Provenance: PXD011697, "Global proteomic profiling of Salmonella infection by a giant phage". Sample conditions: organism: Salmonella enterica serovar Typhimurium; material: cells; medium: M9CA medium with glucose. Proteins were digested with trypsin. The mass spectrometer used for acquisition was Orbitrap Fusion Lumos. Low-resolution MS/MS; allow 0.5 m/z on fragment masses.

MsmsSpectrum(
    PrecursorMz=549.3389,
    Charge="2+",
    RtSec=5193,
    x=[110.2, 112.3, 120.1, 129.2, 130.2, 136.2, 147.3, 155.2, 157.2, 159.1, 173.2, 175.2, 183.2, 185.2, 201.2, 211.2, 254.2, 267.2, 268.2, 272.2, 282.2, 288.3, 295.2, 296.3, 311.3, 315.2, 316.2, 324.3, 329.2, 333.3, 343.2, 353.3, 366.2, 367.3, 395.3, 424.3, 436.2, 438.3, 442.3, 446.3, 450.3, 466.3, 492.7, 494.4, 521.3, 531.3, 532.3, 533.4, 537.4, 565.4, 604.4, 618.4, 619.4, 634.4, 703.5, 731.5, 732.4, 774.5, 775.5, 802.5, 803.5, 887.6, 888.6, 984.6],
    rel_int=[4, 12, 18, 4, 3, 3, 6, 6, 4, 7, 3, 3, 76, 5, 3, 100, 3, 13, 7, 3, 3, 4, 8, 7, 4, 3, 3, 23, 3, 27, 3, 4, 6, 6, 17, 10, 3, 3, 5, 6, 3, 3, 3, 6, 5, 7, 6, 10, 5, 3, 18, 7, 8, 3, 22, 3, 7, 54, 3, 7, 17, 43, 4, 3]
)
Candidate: not identified
Measured neutral mass: 1096.663 Da